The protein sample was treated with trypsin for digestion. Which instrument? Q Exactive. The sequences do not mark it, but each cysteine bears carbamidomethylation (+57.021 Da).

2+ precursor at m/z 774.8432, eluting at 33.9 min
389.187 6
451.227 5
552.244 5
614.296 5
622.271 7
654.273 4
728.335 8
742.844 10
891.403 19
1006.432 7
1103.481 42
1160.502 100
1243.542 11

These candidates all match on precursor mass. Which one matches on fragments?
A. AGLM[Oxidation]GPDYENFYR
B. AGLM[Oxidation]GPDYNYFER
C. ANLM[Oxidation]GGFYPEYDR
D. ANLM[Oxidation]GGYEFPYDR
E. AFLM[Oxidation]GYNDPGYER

The answer is AGLM[Oxidation]GPDYNYFER, option B. For the b and y ions, the match counts are 8 for A, 10 for B, 2 for C, 2 for D and 0 for E.

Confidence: 0.99
Labelled peaks: 451.227 is y3; 614.296 is y4; 728.335 is y5; 891.403 is y6; 1006.432 is y7; 1103.481 is y8; 552.244 is y8^2; 1160.502 is y9; 654.273 is y10^2; 389.187 is b4; 1243.542 is y10-CH4SO; 622.271 is y10-CH4SO^2; 742.844 is parent-CH4SO^2